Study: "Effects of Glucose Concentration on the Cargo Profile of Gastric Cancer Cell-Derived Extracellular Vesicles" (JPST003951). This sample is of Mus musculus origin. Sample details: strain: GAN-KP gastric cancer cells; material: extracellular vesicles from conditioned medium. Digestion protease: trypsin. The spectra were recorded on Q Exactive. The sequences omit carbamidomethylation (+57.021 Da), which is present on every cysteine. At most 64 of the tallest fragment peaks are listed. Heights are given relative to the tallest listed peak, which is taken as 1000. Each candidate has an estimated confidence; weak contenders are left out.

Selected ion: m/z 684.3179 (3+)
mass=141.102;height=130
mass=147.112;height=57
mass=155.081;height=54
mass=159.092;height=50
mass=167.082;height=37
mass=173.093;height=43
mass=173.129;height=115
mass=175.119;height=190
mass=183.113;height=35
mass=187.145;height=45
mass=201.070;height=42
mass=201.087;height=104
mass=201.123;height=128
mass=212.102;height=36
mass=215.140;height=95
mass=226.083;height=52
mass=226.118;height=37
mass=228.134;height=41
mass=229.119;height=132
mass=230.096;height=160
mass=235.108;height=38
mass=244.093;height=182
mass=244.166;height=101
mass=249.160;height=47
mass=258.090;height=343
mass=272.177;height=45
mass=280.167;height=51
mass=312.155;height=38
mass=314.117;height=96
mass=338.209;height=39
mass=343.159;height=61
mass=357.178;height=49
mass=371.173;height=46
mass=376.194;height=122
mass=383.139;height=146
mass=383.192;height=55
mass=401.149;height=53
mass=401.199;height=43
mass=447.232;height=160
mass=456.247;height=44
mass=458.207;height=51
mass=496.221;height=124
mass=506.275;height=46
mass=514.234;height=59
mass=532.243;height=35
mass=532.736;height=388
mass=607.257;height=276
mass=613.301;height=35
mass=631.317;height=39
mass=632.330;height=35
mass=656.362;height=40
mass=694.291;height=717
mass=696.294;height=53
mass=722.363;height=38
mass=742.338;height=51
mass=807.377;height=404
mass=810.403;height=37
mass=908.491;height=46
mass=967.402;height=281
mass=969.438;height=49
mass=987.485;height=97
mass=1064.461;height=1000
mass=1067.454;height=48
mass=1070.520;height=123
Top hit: EAMSLVENLPCISCASNR
Chance of being right: 99%
Formula: C82H139N25O30S3 | Calculated mass: 2049.9282 Da | Explained intensity: 75% | Bonds covered: 11 of 17 | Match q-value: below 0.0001 | Measured neutral mass: 2049.932 Da
Assignments: [(173.093, "a2"), (173.129, "int(SL-CO)"), (175.119, "y1"), (183.113, "int(SL-H2O)"), (201.087, "b2"), (201.123, "int(SL)"), (226.083, "int(EN-H2O)"), (228.134, "int(NL)"), (229.119, "int(VE)"), (230.096, "int(PC-CO)"), (244.093, "int(EN)"), (258.090, "int(PC)"), (314.117, "b3-H2O"), (343.159, "int(VEN)"), (357.178, "int(ENL)"), (371.173, "int(LPC)"), (376.194, "y3"), (401.149, "b4-H2O"), (447.232, "y4"), (456.247, "int(LVEN)"), (458.207, "int(PCIS)"), (514.234, "b5-H2O"), (532.243, "b5"), (532.736, "y9^2"), (607.257, "y5"), (613.301, "b6-H2O"), (631.317, "b6"), (694.291, "y6"), (742.338, "b7-H2O"), (807.377, "y7"), (967.402, "y8"), (987.485, "b9"), (1064.461, "y9")]